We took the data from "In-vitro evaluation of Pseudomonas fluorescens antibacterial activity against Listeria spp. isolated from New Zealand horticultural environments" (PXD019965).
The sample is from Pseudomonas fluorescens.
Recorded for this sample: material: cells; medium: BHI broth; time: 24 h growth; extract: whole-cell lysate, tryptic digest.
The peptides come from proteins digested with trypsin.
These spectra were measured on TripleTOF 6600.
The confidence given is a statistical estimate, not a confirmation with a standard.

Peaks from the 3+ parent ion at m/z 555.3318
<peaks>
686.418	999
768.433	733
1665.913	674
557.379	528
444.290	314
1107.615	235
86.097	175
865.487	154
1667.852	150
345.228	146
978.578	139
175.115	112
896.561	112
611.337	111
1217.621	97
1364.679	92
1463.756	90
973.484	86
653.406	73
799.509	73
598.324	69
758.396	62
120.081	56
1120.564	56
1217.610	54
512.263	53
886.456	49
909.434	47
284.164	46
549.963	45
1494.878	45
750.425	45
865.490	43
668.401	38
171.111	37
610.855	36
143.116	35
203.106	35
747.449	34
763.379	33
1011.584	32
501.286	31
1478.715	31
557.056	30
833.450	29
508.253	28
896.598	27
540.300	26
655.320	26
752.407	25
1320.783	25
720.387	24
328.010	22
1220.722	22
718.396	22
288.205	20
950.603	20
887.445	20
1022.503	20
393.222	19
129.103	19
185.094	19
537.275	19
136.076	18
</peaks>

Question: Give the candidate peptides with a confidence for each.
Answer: GIVRVQDPLEIVGLR
Posterior probability: 99%
Runners-up: none close

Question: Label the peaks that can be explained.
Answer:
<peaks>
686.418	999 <y6>
768.433	733 <b7>
1665.913	674 <unassigned>
557.379	528 <y5>
444.290	314 <y4>
1107.615	235 <b10>
86.097	175 <immonium L/I>
865.487	154 <unassigned>
1667.852	150 <unassigned>
345.228	146 <y3>
978.578	139 <b9>
175.115	112 <unassigned>
896.561	112 <y8>
611.337	111 <y11-NH3++>
1217.621	97 <unassigned>
1364.679	92 <unassigned>
1463.756	90 <unassigned>
973.484	86 <unassigned>
653.406	73 <b6>
799.509	73 <y7>
598.324	69 <unassigned>
758.396	62 <unassigned>
120.081	56 <unassigned>
1120.564	56 <unassigned>
1217.610	54 <unassigned>
512.263	53 <unassigned>
886.456	49 <unassigned>
909.434	47 <unassigned>
284.164	46 <unassigned>
549.963	45 <unassigned>
1494.878	45 <unassigned>
750.425	45 <b7-H2O>
865.490	43 <b8>
668.401	38 <y6-H2O>
171.111	37 <b2>
610.855	36 <b11++>
143.116	35 <a2>
203.106	35 <unassigned>
747.449	34 <y13++>
763.379	33 <unassigned>
1011.584	32 <y9>
501.286	31 <unassigned>
1478.715	31 <unassigned>
557.056	30 <unassigned>
833.450	29 <unassigned>
508.253	28 <unassigned>
896.598	27 <unassigned>
540.300	26 <unassigned>
655.320	26 <unassigned>
752.407	25 <unassigned>
1320.783	25 <unassigned>
720.387	24 <unassigned>
328.010	22 <unassigned>
1220.722	22 <b11>
718.396	22 <unassigned>
288.205	20 <y2>
950.603	20 <unassigned>
887.445	20 <unassigned>
1022.503	20 <unassigned>
393.222	19 <unassigned>
129.103	19 <unassigned>
185.094	19 <unassigned>
537.275	19 <unassigned>
136.076	18 <unassigned>
</peaks>

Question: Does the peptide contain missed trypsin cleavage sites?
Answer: 1, after R4.

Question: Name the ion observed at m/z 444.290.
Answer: m/z 444.290: y4, the last 4 residues (VGLR), charge 1+.

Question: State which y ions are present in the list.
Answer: y2, y3, y4, y5, y6, y7, y8, y9 and y13.